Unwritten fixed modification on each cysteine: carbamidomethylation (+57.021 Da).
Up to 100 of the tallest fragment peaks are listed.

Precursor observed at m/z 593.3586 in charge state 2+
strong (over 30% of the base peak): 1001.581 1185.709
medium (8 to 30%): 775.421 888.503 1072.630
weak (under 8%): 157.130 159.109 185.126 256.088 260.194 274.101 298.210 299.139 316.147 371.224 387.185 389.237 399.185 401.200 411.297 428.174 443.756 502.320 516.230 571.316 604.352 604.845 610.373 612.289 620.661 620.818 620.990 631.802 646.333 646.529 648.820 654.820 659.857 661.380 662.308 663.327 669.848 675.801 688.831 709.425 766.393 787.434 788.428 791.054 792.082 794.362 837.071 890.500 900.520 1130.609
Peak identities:
y2+ +IK 260.194
y3+ +E 389.237
y4+ +L 502.320
y7+ +DSA 775.421
y8+ +I 888.503
y9+ +L 1001.581
y10+ +A 1072.630
b2+ +IA 185.126
b3+ +L 298.210
b4+ +I 411.297
y3-H2O+ 371.224
a2+ 157.130
precursor+ 1185.709
int DSA 274.101
int IDS 316.147
int IDSA 387.185
int SALE 401.200
Proposed sequence: IALIDSALEIK
Probability correct: 0.99
PTMs: none
Molecular formula: C54H96N12O17
Precursor mass error: +0.8 ppm
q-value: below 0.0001
Species: Cuniculiplasma divulgatum
Observed mass: 1184.703 Da

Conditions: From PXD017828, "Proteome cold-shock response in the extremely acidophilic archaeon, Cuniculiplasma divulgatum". The biological source of the sample is Cuniculiplasma divulgatum. Recorded for this sample: strain: S5 (JCM 30642T); material: cells; medium: modified DSMZ medium 88. The proteins had been digested by trypsin.